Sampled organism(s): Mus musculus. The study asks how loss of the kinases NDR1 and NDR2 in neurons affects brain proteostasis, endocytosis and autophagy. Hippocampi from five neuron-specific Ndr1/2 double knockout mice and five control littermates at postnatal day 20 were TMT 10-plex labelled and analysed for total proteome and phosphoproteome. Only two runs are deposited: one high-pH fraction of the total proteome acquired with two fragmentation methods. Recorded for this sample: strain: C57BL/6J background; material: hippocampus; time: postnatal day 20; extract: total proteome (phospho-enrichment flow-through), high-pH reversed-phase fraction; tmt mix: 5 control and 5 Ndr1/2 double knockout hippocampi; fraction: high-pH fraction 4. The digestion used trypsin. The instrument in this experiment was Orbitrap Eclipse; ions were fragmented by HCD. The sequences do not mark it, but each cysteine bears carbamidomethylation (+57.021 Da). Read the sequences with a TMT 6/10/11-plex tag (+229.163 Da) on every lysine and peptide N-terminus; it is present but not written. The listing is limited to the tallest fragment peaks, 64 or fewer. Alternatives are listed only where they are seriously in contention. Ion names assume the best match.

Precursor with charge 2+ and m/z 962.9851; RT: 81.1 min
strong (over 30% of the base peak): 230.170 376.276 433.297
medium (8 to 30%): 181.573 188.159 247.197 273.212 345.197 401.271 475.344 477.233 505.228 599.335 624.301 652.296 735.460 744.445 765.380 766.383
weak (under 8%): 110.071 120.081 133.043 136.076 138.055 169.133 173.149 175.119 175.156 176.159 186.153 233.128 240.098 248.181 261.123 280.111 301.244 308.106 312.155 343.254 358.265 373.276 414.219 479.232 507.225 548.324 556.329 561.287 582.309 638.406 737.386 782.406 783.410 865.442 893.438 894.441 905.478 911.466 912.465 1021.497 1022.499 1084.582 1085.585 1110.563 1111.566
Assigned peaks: y1 376.276 | y2 433.297 | y3 548.324 | y5 744.445 | b1 345.197 | b2 505.228 | b3 652.296 | b4 765.380 | b5 893.438 | b6 1021.497 | y1-H2O 358.265 | a2 477.233 | a3 624.301 | a4 737.386 | a5 865.442 | internal PVD 312.155 | Imm-F 120.081 | Imm-C(cam) 133.043 | tag ion 230.170 | b5 iso1 894.441
Best hit: DCFLQQCPVDGK (near certain, 99%)
Formula: C77[13C]8H135N19[15N]2O25S2 | Precursor mass error: -1.7 ppm | Explained intensity: 58% | Bonds covered: 10 of 11 | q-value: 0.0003 | From protein: Adhesion G protein-coupled receptor B1 (Adgrb1, Q3UHD1) | Protein positions: 513-524 | Taxon: Mus musculus | Residues the ladder does not order: P8-V9